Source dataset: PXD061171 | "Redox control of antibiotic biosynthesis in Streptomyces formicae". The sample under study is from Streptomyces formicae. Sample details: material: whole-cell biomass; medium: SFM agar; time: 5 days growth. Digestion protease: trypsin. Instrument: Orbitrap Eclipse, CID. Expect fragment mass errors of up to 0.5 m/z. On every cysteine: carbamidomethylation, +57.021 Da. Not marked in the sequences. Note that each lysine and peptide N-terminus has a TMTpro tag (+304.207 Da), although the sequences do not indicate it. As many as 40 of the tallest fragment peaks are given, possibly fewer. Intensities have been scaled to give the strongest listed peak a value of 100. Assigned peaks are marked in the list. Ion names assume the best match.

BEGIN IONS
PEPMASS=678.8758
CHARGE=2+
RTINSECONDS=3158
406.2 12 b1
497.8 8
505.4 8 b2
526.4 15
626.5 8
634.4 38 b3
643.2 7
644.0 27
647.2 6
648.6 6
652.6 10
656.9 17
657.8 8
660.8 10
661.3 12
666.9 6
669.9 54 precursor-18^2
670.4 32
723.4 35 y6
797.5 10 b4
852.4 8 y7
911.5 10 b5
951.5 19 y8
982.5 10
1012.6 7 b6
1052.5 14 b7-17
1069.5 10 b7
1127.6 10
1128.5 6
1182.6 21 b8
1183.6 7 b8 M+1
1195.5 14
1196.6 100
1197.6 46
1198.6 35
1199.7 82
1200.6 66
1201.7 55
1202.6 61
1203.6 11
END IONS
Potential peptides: {"TVEYNTGLR": "99%"}
Modified residues: only the fixed ones
Calculated monoisotopic mass: 1355.7370 Da
Residues whose order the peaks leave open: none